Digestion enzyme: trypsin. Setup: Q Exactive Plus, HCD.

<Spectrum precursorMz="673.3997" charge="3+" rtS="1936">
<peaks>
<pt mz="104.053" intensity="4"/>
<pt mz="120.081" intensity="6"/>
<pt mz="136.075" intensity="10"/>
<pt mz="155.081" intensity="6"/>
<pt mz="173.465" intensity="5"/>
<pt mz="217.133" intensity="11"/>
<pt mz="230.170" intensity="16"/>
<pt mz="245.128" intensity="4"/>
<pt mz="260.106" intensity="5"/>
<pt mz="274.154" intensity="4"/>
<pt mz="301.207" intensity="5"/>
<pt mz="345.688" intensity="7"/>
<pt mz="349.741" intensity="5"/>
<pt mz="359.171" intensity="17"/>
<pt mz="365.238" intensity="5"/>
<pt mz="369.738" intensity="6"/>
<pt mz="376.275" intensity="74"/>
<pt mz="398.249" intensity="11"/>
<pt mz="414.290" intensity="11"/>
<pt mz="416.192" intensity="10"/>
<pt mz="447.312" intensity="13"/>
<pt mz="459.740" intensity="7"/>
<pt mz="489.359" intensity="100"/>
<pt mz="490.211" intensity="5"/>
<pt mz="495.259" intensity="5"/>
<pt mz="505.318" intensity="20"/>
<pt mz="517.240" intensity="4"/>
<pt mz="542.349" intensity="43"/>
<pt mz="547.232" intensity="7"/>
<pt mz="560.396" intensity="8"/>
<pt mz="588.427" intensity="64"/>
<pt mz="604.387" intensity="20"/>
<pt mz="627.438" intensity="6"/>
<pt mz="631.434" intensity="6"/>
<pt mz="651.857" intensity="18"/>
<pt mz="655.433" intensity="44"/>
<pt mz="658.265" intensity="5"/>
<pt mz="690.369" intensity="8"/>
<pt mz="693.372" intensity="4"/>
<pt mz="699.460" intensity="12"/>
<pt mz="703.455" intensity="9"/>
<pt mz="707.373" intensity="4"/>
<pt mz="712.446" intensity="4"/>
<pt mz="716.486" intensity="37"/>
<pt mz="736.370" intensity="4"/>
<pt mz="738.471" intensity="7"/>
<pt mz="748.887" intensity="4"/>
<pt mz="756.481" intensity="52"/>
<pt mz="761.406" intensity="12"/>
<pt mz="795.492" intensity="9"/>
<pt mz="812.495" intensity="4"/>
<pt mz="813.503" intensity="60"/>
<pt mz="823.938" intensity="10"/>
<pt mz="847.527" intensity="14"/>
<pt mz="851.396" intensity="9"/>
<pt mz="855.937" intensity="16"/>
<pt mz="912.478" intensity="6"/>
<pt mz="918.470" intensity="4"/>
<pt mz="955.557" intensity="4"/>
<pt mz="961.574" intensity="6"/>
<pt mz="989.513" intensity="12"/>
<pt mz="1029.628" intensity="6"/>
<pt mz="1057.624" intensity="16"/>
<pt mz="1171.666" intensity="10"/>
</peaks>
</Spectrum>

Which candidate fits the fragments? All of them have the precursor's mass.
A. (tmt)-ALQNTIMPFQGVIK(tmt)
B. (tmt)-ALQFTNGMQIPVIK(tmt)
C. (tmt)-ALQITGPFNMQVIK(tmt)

Answer: C
The matched b and y ions number 6 for A, 6 for B and 14 for C.

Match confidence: almost certain, 99%
Matched peaks: 104.053 immonium M | 120.081 immonium F | 155.081 int(GP) | 217.133 int(PF-CO) | 230.170 intact tag | 245.128 int(PF) | 260.106 int(MQ) | 301.207 b(1) | 359.171 int(PFN) | 376.275 y(1) | 414.290 b(2) | 416.192 int(GPFN) | 489.359 y(2) | 490.211 int(PFNM) | 542.349 b(3) | 588.427 y(3) | 627.438 a(4) | 655.433 b(4) | 699.460 y(4)-NH3 | 716.486 y(4) | 738.471 b(5)-H2O | 756.481 b(5) | 795.492 b(6)-H2O | 813.503 b(6) | 847.527 y(5) | 961.574 y(6) | 1029.628 a(8) | 1057.624 b(8) | 1171.666 b(9)